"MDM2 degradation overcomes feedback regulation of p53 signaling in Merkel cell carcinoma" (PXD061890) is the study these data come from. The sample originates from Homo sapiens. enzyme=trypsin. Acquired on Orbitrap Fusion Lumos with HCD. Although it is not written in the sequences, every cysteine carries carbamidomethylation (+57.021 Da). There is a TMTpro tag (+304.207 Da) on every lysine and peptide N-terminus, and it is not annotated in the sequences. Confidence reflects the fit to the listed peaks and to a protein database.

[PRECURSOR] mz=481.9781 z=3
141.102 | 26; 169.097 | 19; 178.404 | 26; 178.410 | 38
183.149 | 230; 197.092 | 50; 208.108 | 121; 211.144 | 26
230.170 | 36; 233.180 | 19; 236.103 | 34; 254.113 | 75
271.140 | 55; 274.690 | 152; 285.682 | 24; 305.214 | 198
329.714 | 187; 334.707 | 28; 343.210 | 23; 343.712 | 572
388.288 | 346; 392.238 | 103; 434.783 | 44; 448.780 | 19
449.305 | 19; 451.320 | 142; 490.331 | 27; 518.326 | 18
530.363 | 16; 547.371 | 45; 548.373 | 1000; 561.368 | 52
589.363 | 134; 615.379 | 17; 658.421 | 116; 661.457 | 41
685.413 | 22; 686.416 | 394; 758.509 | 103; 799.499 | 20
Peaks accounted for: 451.320 [y1+], 548.373 [y2+], 274.690 [y2++], 661.457 [y3+], 758.509 [y4+], 686.416 [b4+], 530.363 [y2-H2O+], 658.421 [a4+], 305.214 [intact tag]
Suggested sequence: GPLNPLPK
Conf.: 0.99
PTMs: only the fixed ones
Elemental formula: C55[13C]14H116N12[15N]4O16
Calculated mass: 1442.9106 Da
Mass error: +1.3 ppm
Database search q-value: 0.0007
Measured neutral mass: 1442.912 Da